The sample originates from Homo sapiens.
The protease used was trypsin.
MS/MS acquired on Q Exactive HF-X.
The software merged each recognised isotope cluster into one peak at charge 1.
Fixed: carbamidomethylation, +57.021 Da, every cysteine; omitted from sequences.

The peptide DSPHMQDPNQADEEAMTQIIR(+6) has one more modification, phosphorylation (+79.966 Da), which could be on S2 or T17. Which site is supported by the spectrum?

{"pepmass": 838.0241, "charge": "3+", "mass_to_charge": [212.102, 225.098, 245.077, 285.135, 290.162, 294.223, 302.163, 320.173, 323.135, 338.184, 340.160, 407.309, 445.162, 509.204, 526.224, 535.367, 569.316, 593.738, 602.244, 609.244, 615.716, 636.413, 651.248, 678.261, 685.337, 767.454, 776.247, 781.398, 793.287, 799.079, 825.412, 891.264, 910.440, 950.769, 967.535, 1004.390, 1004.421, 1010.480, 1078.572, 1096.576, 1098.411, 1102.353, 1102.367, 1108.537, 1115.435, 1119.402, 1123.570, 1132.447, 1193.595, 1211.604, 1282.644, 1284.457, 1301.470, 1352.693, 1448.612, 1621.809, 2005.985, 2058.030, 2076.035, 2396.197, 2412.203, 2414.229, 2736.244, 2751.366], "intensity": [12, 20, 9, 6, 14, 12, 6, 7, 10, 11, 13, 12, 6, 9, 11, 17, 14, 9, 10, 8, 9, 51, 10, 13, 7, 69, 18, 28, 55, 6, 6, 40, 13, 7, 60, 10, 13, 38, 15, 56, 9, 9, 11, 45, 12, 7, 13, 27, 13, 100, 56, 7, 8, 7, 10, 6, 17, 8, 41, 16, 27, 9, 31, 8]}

The modification is on S2: DS(ph)PHMQDPNQADEEAMTQIIR(+6). Placement on S2 fits y6+ at 767.454, y8+ at 967.535 and y10+ at 1211.604; placement on T17 does not.

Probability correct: 99%
Peak identities: 212.102 is int. PN | 245.077 is int. DE | 294.223 is y2+ | 340.160 is int. PNQ | 407.309 is y3+ | 526.224 is int. PNQAD | 535.367 is y4+ | 602.244 is b11-H3PO4++ | 609.244 is int. PHMQD | 615.716 is b10++ | 636.413 is y5+ | 678.261 is b6-H3PO4+ | 767.454 is y6+ | 776.247 is b6+ | 793.287 is b7-H3PO4+ | 891.264 is b7+ | 967.535 is y8+ | 1004.390 is b9-H3PO4+ | 1078.572 is y9-H2O+ | 1096.576 is y9+ | 1102.367 is b9+ | 1132.447 is b10-H3PO4+ | 1193.595 is y10-H2O+ | 1211.604 is y10+ | 1282.644 is y11+ | 1301.470 is b11+ | 1621.809 is y14+